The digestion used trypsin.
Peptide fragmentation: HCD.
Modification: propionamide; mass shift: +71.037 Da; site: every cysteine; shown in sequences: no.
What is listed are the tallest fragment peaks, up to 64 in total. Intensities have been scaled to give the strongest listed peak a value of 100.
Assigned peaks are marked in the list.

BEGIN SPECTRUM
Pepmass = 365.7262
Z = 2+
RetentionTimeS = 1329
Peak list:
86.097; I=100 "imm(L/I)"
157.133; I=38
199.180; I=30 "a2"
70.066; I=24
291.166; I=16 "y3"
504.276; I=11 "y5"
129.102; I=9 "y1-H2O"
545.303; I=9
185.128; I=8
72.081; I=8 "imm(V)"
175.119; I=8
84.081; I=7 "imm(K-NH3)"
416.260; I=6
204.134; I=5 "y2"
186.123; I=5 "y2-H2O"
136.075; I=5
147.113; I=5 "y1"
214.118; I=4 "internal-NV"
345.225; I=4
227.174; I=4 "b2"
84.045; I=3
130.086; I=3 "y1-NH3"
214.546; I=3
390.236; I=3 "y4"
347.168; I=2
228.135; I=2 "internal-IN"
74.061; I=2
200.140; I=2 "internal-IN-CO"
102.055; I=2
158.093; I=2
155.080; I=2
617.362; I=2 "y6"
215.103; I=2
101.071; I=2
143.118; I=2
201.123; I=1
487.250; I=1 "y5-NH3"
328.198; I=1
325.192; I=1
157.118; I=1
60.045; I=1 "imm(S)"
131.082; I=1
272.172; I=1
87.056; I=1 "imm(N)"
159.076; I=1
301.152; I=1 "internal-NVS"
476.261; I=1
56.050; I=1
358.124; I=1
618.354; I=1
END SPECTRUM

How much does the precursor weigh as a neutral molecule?
Neutral mass = 2 × (m/z − 1.00728) = 729.438 Da.

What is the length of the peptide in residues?
7 residues long.

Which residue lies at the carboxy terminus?
K, that is, lysine.

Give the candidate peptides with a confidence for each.
LINVSGK - 0.99

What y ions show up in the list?
y1, y2, y3, y4, y5 and y6.

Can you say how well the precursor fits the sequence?
-0.9 ppm, based on a calculated m/z of 365.7265.

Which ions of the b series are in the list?
b2.